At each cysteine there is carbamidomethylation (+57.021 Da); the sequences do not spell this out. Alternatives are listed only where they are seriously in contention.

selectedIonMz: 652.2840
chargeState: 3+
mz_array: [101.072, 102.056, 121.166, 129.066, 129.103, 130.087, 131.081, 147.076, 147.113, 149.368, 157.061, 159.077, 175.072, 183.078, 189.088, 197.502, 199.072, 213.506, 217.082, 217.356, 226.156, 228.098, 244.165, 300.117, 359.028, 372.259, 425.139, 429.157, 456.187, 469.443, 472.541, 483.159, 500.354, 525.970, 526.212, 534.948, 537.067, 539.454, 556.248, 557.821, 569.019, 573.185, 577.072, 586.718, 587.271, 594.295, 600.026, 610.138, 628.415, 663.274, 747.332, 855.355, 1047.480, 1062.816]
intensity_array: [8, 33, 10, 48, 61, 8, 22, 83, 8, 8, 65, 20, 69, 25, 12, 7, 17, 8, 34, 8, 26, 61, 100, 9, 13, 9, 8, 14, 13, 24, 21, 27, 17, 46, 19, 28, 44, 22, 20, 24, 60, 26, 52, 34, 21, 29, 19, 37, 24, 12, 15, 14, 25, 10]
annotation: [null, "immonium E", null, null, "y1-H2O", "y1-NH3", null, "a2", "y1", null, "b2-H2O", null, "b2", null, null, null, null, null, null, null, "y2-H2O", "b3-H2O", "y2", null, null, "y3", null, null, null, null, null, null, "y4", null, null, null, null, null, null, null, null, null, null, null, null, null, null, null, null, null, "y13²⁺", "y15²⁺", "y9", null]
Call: SSASESETEDSDDDKKPK (high)
Modifications: none | Molecular formula: C76H123N21O39 | Precursor error: +0.7 ppm | Share of listed intensity explained: 40% | Bond coverage: 8 of 17 | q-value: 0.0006 | Source protein: Chromodomain-helicase-DNA-binding protein 2 (CHD2, O14647) | Observed mass: 1953.830 Da | Residues the ladder does not order: S4-E5, S6-E9, D10-D14

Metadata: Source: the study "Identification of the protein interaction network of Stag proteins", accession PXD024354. Source species: Homo sapiens. The sample: strain: HCT116 RAD21-mAID-mClover OsTIR1; material: chromatin-bound protein immunoprecipitate. The protein sample was treated with trypsin for digestion. The instrument used was Q Exactive. These are deconvoluted peaks, so an ion of higher charge, the precursor included, can appear at its 1+ m/z.